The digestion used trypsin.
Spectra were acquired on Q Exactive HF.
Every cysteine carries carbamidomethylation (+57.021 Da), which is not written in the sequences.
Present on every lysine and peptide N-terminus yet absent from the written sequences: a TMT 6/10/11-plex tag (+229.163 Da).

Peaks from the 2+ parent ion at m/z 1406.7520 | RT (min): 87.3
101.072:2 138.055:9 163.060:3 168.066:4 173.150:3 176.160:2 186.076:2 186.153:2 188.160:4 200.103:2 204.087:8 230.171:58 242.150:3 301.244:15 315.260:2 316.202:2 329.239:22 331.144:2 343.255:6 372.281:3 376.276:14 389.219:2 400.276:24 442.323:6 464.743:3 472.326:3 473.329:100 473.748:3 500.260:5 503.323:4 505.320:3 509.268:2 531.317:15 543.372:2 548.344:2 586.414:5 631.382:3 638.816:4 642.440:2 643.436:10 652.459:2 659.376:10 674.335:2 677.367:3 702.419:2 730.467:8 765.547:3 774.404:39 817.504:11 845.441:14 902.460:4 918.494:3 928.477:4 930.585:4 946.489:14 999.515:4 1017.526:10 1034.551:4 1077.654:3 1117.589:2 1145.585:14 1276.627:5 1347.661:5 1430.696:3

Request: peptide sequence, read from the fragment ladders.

A neutral mass of 2811.489 Da follows from the precursor at m/z 1406.7520 with charge 2+.

y ladder from the C-terminus, baseline water + proton = 19.018:
y1 376.276: +357.258 = K(+229.16)
y2 473.329: +97.053 = P
y3 586.414: +113.085 = L/I
y4 643.436: +57.022 = G
y5 730.467: +87.031 = S
y6 817.504: +87.037 = S
y7 930.585: +113.081 = L/I
y8 1077.654: +147.069 = F
Spacing between the final y ion and MH+: 1734.84 = an unassigned stretch

b ions read from the N-terminal end; the starting point is a proton (1.007):
b1 329.239: +328.232 = V with the terminal +229.16
b2 400.276: +71.037 = A
b3 531.317: +131.041 = M
b4 659.376: +128.059 = Q
b5 774.404: +115.028 = D
b6 845.441: +71.037 = A
b7 946.489: +101.048 = T
b8 1017.526: +71.037 = A
b9 1145.585: +128.059 = Q
b10 1276.627: +131.042 = M
b11 1347.661: +71.034 = A

Across the two ladders, b 1347.661 to the complement of y 1077.654: 388.19 = an unassigned stretch

Reading, N- to C-terminus: VAMQDATAQMA{388.19}FLSSGLPK (unresolved stretches are given as masses). Mass does not tell L from I, so L stands for either.

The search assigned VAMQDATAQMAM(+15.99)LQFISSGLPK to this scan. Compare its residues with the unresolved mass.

M(+15.99)LQ accounts for the 388.19 gap (calc. 388.178).
The peptide's calculated mass is 2811.474 Da.

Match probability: 99%
Explained peaks: 101.072 -> Imm-Q, 200.103 -> int AQ, 230.171 -> intact tag, 242.150 -> int LQ, 301.244 -> a(1)+, 329.239 -> b(1)+, 331.144 -> int AMQ, 372.281 -> a(2)+, 376.276 -> y(1)+, 389.219 -> int LQF, 400.276 -> b(2)+, 473.329 -> y(2)+, 503.323 -> a(3)+, 531.317 -> b(3)+, 586.414 -> y(3)+, 631.382 -> a(4)+, 643.436 -> y(4)+, 659.376 -> b(4)+, 730.467 -> y(5)+, 774.404 -> b(5)+, 817.504 -> y(6)+, 845.441 -> b(6)+, 918.494 -> a(7)+, 928.477 -> b(7)-H2O+, 930.585 -> y(7)+, 946.489 -> b(7)+, 999.515 -> b(8)-H2O+, 1017.526 -> b(8)+, 1077.654 -> y(8)+, 1117.589 -> a(9)+, 1145.585 -> b(9)+, 1276.627 -> b(10)+, 1347.661 -> b(11)+, 1430.696 -> b(12)-CH4SO+